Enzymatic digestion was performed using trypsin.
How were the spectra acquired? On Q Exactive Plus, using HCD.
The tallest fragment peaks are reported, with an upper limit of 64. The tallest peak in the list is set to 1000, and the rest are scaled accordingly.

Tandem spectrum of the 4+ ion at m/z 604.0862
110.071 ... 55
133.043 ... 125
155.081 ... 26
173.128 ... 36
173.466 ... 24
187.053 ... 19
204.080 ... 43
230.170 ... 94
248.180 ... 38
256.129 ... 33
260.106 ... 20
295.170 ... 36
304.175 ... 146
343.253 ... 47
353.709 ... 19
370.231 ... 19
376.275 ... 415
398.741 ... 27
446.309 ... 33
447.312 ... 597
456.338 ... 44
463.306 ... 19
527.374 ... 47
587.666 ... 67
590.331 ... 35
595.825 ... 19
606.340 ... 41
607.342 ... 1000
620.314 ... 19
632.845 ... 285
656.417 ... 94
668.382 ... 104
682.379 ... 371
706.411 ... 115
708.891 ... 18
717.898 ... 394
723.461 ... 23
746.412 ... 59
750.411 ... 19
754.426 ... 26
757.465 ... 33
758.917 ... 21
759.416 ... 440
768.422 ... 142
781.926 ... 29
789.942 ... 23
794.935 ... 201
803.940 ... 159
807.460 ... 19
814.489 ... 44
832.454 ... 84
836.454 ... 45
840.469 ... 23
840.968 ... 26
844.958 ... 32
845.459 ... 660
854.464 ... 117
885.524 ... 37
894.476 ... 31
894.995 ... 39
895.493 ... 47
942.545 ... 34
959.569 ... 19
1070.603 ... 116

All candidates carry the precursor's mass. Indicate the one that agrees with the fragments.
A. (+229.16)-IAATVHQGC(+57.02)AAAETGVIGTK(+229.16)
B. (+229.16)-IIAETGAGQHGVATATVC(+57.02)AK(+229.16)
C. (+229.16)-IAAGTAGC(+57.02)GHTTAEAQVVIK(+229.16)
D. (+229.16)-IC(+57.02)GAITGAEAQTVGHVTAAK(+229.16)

B, (+229.16)-IIAETGAGQHGVATATVC(+57.02)AK(+229.16). For the b and y ions, the match counts are 2 for A, 22 for B, 2 for C and 4 for D.

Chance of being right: 0.99
Labelled peaks:
- 607.342: y3
- 845.459: b16-H2O 2+
- 447.312: y2
- 759.416: b14-H2O 2+
- 376.275: y1
- 717.898: b13 2+
- 682.379: b12 2+
- 632.845: b11 2+
- 794.935: b15-H2O 2+
- 803.940: b15 2+
- 304.175: y3 2+
- 768.422: b14 2+
- 133.043: Imm-C(cam)
- 854.464: b16 2+
- 1070.603: b9
- 706.411: y4
- 230.170: intact tag
- 656.417: b4
- 110.071: Imm-H
- 343.253: b1
- 527.374: b3
- 895.493: b17-NH3 2+
- 456.338: b2
- 814.489: b6
- 894.995: b17-H2O 2+
- 885.524: b7
- 942.545: b8
- 757.465: b5
- 260.106: int. VC(+57.02)
- 353.709: y4 2+
- 595.825: b10-NH3 2+
- 807.460: y5
- 708.891: b13-H2O 2+